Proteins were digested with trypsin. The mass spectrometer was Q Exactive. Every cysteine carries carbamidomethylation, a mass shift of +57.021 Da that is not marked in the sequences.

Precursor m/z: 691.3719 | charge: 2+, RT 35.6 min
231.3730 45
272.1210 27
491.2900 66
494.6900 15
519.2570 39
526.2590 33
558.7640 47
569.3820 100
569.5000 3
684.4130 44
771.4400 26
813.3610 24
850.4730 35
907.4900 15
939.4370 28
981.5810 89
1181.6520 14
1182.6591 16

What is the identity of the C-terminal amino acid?
R = arginine.

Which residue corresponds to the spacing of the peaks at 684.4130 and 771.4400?
Gap 87.0270: serine (S), residue mass 87.0320.

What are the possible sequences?
EAAEPLSDPLLAR (99%)

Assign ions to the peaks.
b3 272.1210
y9^2 491.2900
y5 569.3820
y6 684.4130
y7 771.4400
b8 813.3610
y9 981.5810
y11 1181.6520
y11 M+1 1182.6591

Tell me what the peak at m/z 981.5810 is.
The m/z 981.5810 peak is y9, meaning the last 9 residues (PLSDPLLAR), charge 1+.